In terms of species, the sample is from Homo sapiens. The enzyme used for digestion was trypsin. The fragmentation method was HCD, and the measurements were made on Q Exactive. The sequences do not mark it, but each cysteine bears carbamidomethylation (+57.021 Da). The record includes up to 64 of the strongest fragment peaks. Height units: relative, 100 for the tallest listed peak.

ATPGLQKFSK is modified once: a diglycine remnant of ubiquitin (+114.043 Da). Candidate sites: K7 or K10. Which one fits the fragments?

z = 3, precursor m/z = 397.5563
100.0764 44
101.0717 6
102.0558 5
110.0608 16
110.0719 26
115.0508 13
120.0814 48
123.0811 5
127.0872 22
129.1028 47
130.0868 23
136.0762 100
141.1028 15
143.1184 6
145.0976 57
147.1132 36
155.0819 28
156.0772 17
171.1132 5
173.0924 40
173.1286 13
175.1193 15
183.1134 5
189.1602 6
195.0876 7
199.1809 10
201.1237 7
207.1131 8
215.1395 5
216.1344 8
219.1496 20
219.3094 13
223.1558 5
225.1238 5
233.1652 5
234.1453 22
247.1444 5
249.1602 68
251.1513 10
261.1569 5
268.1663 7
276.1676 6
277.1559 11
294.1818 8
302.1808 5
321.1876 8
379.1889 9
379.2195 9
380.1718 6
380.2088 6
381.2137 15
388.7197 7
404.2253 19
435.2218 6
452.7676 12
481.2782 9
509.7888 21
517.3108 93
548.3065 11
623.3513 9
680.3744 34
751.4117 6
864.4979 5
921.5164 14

There is a fit between y1 at 147.1132, y2 at 234.1453 and y3 at 381.2137 and K7, and none between y1 at 147.1132, y2 at 234.1453 and y3 at 381.2137 and K10. The modification lies on K7, hence ATPGLQK(+114.04)FSK.

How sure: 99%
Peaks accounted for: 101.07 [imm. Q] | 120.08 [imm. F] | 129.10 [y1-H2O] | 130.09 [y1-NH3] | 145.10 [a2] | 147.11 [y1] | 155.08 [b2-H2O] | 173.09 [b2] | 216.13 [y2-H2O] | 234.15 [y2] | 268.17 [int PGL] | 381.21 [y3] | 509.79 [y8 2+] | 623.35 [y4] | 751.41 [y5] | 864.50 [y6] | 921.52 [y7]